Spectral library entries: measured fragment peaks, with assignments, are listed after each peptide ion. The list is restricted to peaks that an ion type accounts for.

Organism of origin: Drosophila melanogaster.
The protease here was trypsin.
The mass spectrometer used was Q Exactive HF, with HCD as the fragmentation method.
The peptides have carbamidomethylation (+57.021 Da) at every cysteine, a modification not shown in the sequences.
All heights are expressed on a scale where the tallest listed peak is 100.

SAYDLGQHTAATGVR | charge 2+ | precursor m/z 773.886
110.071 [20] immonium H | 131.081 [21] a(2) | 136.076 [69] immonium Y |
143.118 [9] internal-LG-CO | 159.077 [22] b(2) | 171.113 [26] internal-LG |
175.119 [33] y(1) | 279.097 [31] internal-YD | 331.208 [9] y(3) |
397.718 [8] y(8)-H2O^2 | 432.255 [17] y(4) | 437.167 [50] b(4) |
499.261 [17] y(10)^2 | 503.293 [26] y(5) | 555.802 [38] y(11)^2 |
574.331 [39] y(6) | 604.808 [8] y(12)-NH3^2 | 613.319 [20] y(12)^2 |
675.380 [87] y(7) | 694.849 [29] y(13)^2 | 764.881 [23] parent-H2O^2 |
812.435 [89] y(8) | 940.494 [27] y(9) | 980.491 [9] y(10)-NH3 |
997.517 [100] y(10) | 1110.597 [29] y(11) | 1225.624 [31] y(12)
ID confidence: 99%

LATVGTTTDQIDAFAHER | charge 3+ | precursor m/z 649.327
157.134 [38] a(2) | 173.092 [5] internal-AT | 173.129 [46] internal-TV-CO |
175.119 [14] y(1) | 183.113 [3] internal-TV-H2O | 185.129 [40] b(2) |
201.124 [12] internal-TV | 240.135 [4] internal-TVG-H2O | 242.151 [5] internal-QI |
244.093 [13] internal-DQ | 258.146 [3] internal-TVG | 268.166 [40] b(3)-H2O |
286.176 [20] b(3) | 304.161 [18] y(2) | 345.139 [3] internal-TDQ |
367.235 [4] b(4)-H2O | 441.219 [21] y(3) | 512.260 [32] y(4) |
535.262 [11] y(9)-NH3^2 | 601.279 [8] y(10)^2 | 651.810 [5] y(11)^2 |
659.325 [29] y(5) | 702.329 [4] y(12)^2 | 730.362 [55] y(6) |
772.355 [4] y(14)-H2O^2 | 772.861 [5] y(14)-NH3^2 | 781.374 [18] y(14)^2 |
845.391 [100] y(7) | 958.478 [45] y(8) | 1069.511 [11] y(9)-NH3 |
1086.530 [26] y(9) | 1201.567 [29] y(10) | 1302.612 [19] y(11) |
1403.646 [10] y(12) | 1561.740 [3] y(14)
ID confidence: 99%

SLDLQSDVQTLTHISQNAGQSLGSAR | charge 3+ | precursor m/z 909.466
201.124 [42] b(2) | 229.119 [8] internal-LD | 316.151 [100] b(3) |
390.211 [6] y(4) | 590.322 [8] y(6) | 775.409 [12] y(8) |
846.429 [6] y(9) | 926.475 [10] y(18)-NH3^2 | 960.484 [18] y(10) |
1077.032 [18] y(21)-NH3^2 | 1085.543 [56] y(21)^2 | 1088.539 [9] y(11) |
1140.577 [8] y(22)-H2O^2 | 1141.061 [11] y(22)-NH3^2 | 1149.575 [20] y(22)^2 |
1157.560 [19] y(12)-H2O | 1175.576 [51] y(12) | 1288.656 [33] y(13) |
1425.716 [11] y(14) | 1526.767 [20] y(15)
ID confidence: 99%